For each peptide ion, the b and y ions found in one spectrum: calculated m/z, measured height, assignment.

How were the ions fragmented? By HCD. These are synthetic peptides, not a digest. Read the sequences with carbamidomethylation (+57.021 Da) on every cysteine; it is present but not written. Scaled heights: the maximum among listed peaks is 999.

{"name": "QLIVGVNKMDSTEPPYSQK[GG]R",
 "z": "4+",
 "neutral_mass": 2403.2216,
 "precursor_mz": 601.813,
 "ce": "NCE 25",
 "ms2": {"989.516": [110, "y7"], "975.971": [20, "y16^2+"], "892.464": [180, "y6"], "795.411": [110, "y5"], "721.700": [50, "y18^3+"], "711.336": [40, "y11^2+"], "708.364": [100, "b13^2+"], "684.006": [130, "y17^3+"], "653.823": [20, "y10^2+"], "650.983": [180, "y16^3+"], "632.347": [130, "y4"], "631.976": [20, "y15^3+"], "545.315": [20, "y3"], "495.262": [999, "y7^2+"], "454.302": [20, "b4"], "446.735": [40, "y6^2+"], "417.257": [20, "y2"], "355.234": [40, "b3"], "316.677": [40, "y4^2+"], "242.150": [60, "b2"], "175.119": [30, "y1"]}}

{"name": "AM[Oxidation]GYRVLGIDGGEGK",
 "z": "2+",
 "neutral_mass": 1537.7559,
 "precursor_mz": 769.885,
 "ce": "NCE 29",
 "ms2": {"1392.658": [100, "b14"], "1335.636": [270, "b13"], "1320.691": [90, "y13"], "1206.594": [120, "b12"], "1149.572": [60, "b11"], "1100.606": [20, "y11"], "1092.551": [410, "b10"], "977.524": [180, "b9"], "944.505": [80, "y10"], "864.440": [70, "b8"], "845.436": [100, "y9"], "807.418": [200, "b7"], "734.367": [70, "y14^2+"], "732.352": [300, "y8"], "696.832": [30, "b14^2+"], "694.334": [90, "b6"], "675.331": [60, "y7"], "660.849": [150, "y13^2+"], "632.338": [50, "y12^2+"], "603.800": [20, "b12^2+"], "595.266": [90, "b5"], "562.247": [350, "y6"], "447.220": [979, "y5"], "390.198": [150, "y4"], "333.177": [160, "y3"], "276.101": [30, "b3"], "219.080": [60, "b2"], "204.134": [999, "y2"], "147.113": [280, "y1"]}}

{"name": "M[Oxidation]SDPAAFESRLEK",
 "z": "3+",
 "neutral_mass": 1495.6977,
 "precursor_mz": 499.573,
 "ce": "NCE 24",
 "ms2": {"979.521": [30, "y8"], "908.484": [40, "y7"], "761.415": [50, "y6"], "675.338": [300, "y12^2+"], "632.373": [30, "y5"], "631.822": [330, "y11^2+"], "589.229": [40, "b6"], "574.309": [999, "y10^2+"], "525.783": [210, "y9^2+"], "518.192": [20, "b5"], "490.264": [180, "y8^2+"], "454.745": [150, "y7^2+"], "381.211": [20, "y6^2+"], "350.102": [90, "b3"], "316.690": [40, "y5^2+"], "235.075": [120, "b2"], "147.113": [40, "y1"]}}

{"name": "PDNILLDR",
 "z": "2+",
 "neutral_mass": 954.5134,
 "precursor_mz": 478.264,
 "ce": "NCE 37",
 "ms2": {"858.468": [999, "y7"], "743.441": [699, "y6"], "629.398": [260, "y5"], "516.314": [689, "y4"], "440.214": [80, "b4"], "403.230": [240, "y3"], "327.130": [529, "b3"], "290.146": [110, "y2"], "213.087": [390, "b2"], "175.119": [559, "y1"]}}

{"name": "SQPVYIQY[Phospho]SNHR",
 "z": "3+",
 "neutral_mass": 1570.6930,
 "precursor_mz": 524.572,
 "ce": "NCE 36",
 "ms2": {"1259.557": [160, "y9"], "1160.488": [999, "y8"], "997.425": [979, "y7"], "884.341": [809, "y6"], "756.282": [789, "y5"], "678.808": [150, "y10^2+"], "630.282": [120, "y9^2+"], "580.748": [340, "y8^2+"], "513.253": [350, "y4"], "499.216": [320, "y7^2+"], "442.674": [270, "y6^2+"], "426.221": [90, "y3"], "312.178": [180, "y2"], "216.098": [889, "b2"], "175.119": [500, "y1"]}}

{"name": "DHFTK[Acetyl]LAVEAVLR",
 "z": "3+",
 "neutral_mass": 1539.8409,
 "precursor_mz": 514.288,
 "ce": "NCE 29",
 "ms2": {"954.504": [90, "b8"], "870.541": [30, "y8"], "855.436": [549, "b7"], "784.399": [420, "b6"], "757.457": [330, "y7"], "686.420": [619, "y6"], "671.315": [519, "b5"], "587.351": [999, "y5"], "501.209": [30, "b4"], "458.309": [490, "y4"], "428.222": [230, "b7^2+"], "400.162": [40, "b3"], "392.703": [160, "b6^2+"], "387.271": [110, "y3"], "343.713": [40, "y6^2+"], "336.161": [150, "b5^2+"], "288.203": [130, "y2"], "253.093": [30, "b2"], "175.119": [110, "y1"]}}

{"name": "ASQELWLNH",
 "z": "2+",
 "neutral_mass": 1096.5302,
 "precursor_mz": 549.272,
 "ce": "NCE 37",
 "ms2": {"811.410": [40, "y6"], "682.367": [60, "y5"], "569.283": [170, "y4"], "416.178": [40, "b4"], "383.204": [230, "y3"], "287.135": [30, "b3"], "270.120": [420, "y2"], "159.076": [80, "b2"], "156.077": [999, "y1"]}}

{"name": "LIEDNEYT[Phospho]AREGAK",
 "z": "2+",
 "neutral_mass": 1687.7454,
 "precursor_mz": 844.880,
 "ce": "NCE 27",
 "ms2": {"1542.647": [150, "b13"], "1462.585": [430, "y12"], "1414.589": [130, "b11"], "1333.542": [360, "y11"], "1285.546": [200, "b10"], "1218.515": [390, "y10"], "1104.472": [200, "y9"], "975.430": [470, "y8"], "812.366": [340, "y7"], "788.338": [380, "y13^2+"], "731.796": [999, "y12^2+"], "667.275": [579, "y11^2+"], "631.352": [989, "y6"], "609.761": [659, "y10^2+"], "585.288": [130, "b5"], "560.315": [719, "y5"], "471.245": [440, "b4"], "404.214": [270, "y4"], "356.218": [270, "b3"], "275.171": [370, "y3"], "227.175": [959, "b2"], "147.113": [280, "y1"]}}

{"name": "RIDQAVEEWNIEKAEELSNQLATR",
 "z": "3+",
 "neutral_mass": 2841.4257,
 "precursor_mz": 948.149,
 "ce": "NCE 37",
 "ms2": {"1715.892": [20, "y15"], "1611.812": [20, "b13"], "1601.849": [40, "y14"], "1488.765": [200, "y13"], "1483.718": [220, "b12"], "1359.723": [320, "y12"], "1354.675": [110, "b11"], "1241.591": [589, "b10"], "1231.628": [889, "y11"], "1160.591": [569, "y10"], "1127.548": [220, "b9"], "1031.548": [380, "y9"], "970.971": [20, "b16^2+"], "941.469": [999, "b8"], "906.450": [40, "b15^2+"], "902.505": [460, "y8"], "841.928": [110, "b14^2+"], "812.426": [470, "b7"], "801.428": [10, "y14^2+"], "789.421": [430, "y7"], "744.886": [20, "y13^2+"], "702.389": [160, "y6"], "683.383": [430, "b6"], "680.365": [110, "y12^2+"], "677.841": [50, "b11^2+"], "621.299": [60, "b10^2+"], "588.346": [80, "y5"], "584.315": [240, "b5"], "564.278": [50, "b9^2+"], "513.278": [90, "b4"], "471.238": [20, "b8^2+"], "460.288": [110, "y4"], "406.717": [50, "b7^2+"], "385.219": [450, "b3"], "347.204": [140, "y3"], "342.195": [40, "b6^2+"], "292.661": [20, "b5^2+"], "276.167": [70, "y2"], "270.192": [40, "b2"], "175.119": [180, "y1"]}}

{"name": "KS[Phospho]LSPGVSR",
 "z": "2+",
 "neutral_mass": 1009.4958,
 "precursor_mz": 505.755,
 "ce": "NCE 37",
 "ms2": {"882.408": [51, "y8"], "715.410": [936, "y7"], "602.326": [670, "y6"], "515.294": [999, "y5"], "418.241": [101, "y4"], "361.219": [25, "y3"], "358.208": [25, "y7^2+"], "301.666": [25, "y6^2+"], "296.101": [89, "b2"], "262.151": [76, "y2"], "258.150": [89, "y5^2+"], "175.119": [202, "y1"]}}

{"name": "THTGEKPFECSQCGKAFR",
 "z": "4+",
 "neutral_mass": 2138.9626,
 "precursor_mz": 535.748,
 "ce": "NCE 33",
 "ms2": {"1242.535": [40, "y10"], "1113.493": [100, "y9"], "953.462": [120, "y8"], "866.430": [100, "y7"], "807.879": [70, "y13^2+"], "743.832": [999, "y12^2+"], "738.372": [350, "y6"], "695.306": [380, "y11^2+"], "680.312": [60, "y17^3+"], "654.321": [80, "b6"], "637.777": [50, "b11^2+"], "634.626": [729, "y16^3+"], "621.771": [240, "y10^2+"], "600.943": [150, "y15^3+"], "594.261": [40, "b10^2+"], "578.341": [300, "y5"], "557.250": [270, "y9^2+"], "538.922": [150, "y13^3+"], "526.226": [150, "b5"], "521.319": [60, "y4"], "514.246": [40, "b9^2+"], "496.224": [380, "y12^3+"], "477.235": [90, "y8^2+"], "449.725": [20, "b8^2+"], "397.183": [20, "b4"], "393.224": [300, "y3"], "376.190": [30, "b7^2+"], "369.689": [100, "y6^2+"], "340.162": [90, "b3"], "322.187": [100, "y2"], "289.674": [40, "y5^2+"], "261.163": [20, "y4^2+"], "239.114": [929, "b2"], "175.119": [130, "y1"]}}

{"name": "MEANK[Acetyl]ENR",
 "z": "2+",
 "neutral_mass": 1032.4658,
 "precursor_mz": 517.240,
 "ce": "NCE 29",
 "ms2": {"902.433": [330, "y7"], "773.390": [999, "y6"], "702.353": [300, "y5"], "616.276": [10, "b5"], "588.310": [180, "y4"], "451.720": [20, "y7^2+"], "446.170": [20, "b4"], "418.204": [170, "y3"], "387.199": [70, "y6^2+"], "351.680": [10, "y5^2+"], "332.127": [90, "b3"], "289.162": [110, "y2"], "261.090": [440, "b2"], "175.119": [50, "y1"]}}

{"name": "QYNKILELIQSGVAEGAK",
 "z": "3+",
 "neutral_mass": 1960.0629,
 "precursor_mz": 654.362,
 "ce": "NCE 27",
 "ms2": {"1115.646": [120, "b9"], "1072.600": [80, "y11"], "1002.562": [370, "b8"], "959.516": [190, "y10"], "889.478": [200, "b7"], "872.467": [220, "b16^2+"], "846.432": [999, "y9"], "843.957": [80, "b15^2+"], "835.478": [100, "y16^2+"], "760.435": [80, "b6"], "718.373": [979, "y8"], "631.341": [500, "y7"], "574.320": [80, "y6"], "534.267": [50, "b4"], "501.785": [170, "b8^2+"], "480.261": [60, "y10^2+"], "475.251": [160, "y5"], "423.719": [100, "y9^2+"], "404.214": [80, "y4"], "292.129": [50, "b2"], "275.171": [100, "y3"], "147.113": [100, "y1"]}}

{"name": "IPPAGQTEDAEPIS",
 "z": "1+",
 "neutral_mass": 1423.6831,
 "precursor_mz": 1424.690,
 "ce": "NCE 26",
 "ms2": {"1319.648": [180, "b13"], "1311.606": [190, "y13"], "1214.554": [90, "y12"], "1206.564": [50, "b12"], "1109.511": [999, "b11"], "1046.464": [20, "y10"], "980.468": [190, "b10"], "909.431": [120, "b9"], "794.404": [80, "b8"], "665.362": [50, "b7"], "564.314": [60, "b6"], "316.187": [20, "y3"], "211.144": [20, "b2"]}}